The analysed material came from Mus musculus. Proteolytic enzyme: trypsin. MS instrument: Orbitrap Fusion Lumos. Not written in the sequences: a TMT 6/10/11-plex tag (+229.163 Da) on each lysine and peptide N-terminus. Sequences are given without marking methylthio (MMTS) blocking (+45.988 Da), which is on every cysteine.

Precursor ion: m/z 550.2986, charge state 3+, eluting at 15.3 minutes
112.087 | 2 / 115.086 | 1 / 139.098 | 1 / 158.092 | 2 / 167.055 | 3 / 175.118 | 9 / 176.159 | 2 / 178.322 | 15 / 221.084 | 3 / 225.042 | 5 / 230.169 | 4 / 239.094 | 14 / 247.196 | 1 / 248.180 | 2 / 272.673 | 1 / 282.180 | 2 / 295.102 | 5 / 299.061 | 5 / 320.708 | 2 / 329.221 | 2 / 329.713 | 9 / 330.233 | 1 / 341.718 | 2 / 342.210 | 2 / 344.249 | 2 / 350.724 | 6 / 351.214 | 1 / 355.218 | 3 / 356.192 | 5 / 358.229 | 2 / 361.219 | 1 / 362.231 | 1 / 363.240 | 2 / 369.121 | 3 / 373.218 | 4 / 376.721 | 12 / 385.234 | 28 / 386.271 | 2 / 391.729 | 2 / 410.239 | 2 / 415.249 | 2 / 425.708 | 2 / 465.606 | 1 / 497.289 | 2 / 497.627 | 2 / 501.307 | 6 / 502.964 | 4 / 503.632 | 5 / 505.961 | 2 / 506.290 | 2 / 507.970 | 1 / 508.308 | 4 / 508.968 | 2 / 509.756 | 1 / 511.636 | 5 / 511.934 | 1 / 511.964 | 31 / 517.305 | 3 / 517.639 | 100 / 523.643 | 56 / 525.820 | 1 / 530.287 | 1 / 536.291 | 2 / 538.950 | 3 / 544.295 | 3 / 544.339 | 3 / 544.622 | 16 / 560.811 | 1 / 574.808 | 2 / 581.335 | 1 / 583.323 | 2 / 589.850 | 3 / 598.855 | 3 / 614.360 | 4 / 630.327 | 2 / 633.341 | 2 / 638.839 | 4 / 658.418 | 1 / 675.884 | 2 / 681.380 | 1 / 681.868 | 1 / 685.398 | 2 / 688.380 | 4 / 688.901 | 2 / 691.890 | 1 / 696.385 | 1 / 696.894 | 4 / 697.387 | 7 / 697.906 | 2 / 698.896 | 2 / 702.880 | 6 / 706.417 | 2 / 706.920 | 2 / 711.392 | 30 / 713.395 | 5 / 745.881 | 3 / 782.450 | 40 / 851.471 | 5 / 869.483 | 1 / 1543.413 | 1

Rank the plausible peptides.
RTGRS(ph)PALQPTR
Posterior probability: 98%

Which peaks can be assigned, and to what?
112.087 -> imm(R-NH3) | 158.092 -> y1-NH3 | 175.118 -> y1 | 230.169 -> whole tag | 272.673 -> b3^2 | 282.180 -> internal PAL | 341.718 -> b4-H2O^2 | 342.210 -> b4-NH3^2 | 350.724 -> b4^2 | 356.192 -> y3-NH3 | 373.218 -> y3 | 385.234 -> b5-H3PO4^2 | 386.271 -> b1 | 391.729 -> y7^2 | 410.239 -> internal PALQ | 425.708 -> b5-NH3^2 | 509.756 -> b7-NH3^2 | 517.639 -> prec-H3PO4^3 | 525.820 -> b8-H3PO4^2 | 544.295 -> prec-H2O^3 | 544.339 -> b3 | 544.622 -> prec-NH3^3 | 574.808 -> b8^2 | 583.323 -> y11-H3PO4^2 | 589.850 -> b9-H3PO4^2 | 614.360 -> y5 | 630.327 -> b9-NH3^2 | 638.839 -> b9^2 | 685.398 -> y6 | 688.901 -> b11-H3PO4^2 | 782.450 -> y7 | 851.471 -> y8-H3PO4